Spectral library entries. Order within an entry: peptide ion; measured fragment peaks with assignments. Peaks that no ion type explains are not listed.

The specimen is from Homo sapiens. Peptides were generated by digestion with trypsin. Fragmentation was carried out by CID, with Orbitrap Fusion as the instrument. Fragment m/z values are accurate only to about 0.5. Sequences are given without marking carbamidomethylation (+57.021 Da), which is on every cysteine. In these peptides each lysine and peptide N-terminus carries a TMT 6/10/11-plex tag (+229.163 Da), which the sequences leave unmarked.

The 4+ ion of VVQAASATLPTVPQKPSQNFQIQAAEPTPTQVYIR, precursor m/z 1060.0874
451.3 77 y(3)+
537.9 78 y(9)++
556.4 73 b(3)+
698.5 150 b(5)+
856.6 105 b(7)+
876.5 148 y(7)+
877.5 73 y(7)+ M+1
939.6 253 b(8)-H2O+
940.6 120 b(8)-H2O+ M+1
957.6 118 b(8)+
958.4 50 b(8)+ M+1
975.7 481 b(15)++
988.9 758 y(17)++
1070.6 186 b(9)+
1071.6 144 b(9)+ M+1
1074.6 999 y(9)+
1075.7 646 y(9)+ M+1
1132.1 107 b(18)++
1203.6 258 y(10)+
1204.6 201 y(10)+ M+1
1274.8 185 y(11)+
1275.8 75 y(11)+ M+1
1326.2 44 b(21)++
1345.6 64 y(12)+
1349.9 79 b(12)-H2O+
1367.8 115 b(12)+
1368.9 81 b(12)+ M+1
1383.0 179 b(22)++
1436.1 513 y(23)++
1582.7 200 b(26)++
1584.6 495 y(26)++
Confidence: very strong, 99%

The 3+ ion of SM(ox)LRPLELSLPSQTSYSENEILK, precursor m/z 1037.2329
376.3 119 y(1)+
489.4 127 y(2)+
602.4 72 y(3)+
603.4 25 y(3)+ M+1
731.5 41 y(4)+
845.6 89 y(5)+
846.6 44 y(5)+ M+1
863.1 112 y(13)++
900.1 22 b(14)++
974.6 52 y(6)+
1016.1 999 b(16)-H2O++
1025.4 88 b(16)++
1061.6 145 y(7)+
1062.6 36 y(7)+ M+1
1068.7 36 b(17)++
1072.6 20 b(7)+
1224.7 71 y(8)+
1225.8 34 y(8)+ M+1
1254.9 94 b(20)++
1267.4 26 y(20)++
1311.6 180 b(21)++ or y(9)+
1385.8 58 b(10)+
1386.8 57 b(10)+ M+1
1412.7 64 y(10)+
1413.8 40 y(10)+ M+1
1724.9 42 y(13)+
1725.9 29 y(13)+ M+1
Confidence: very strong, 99%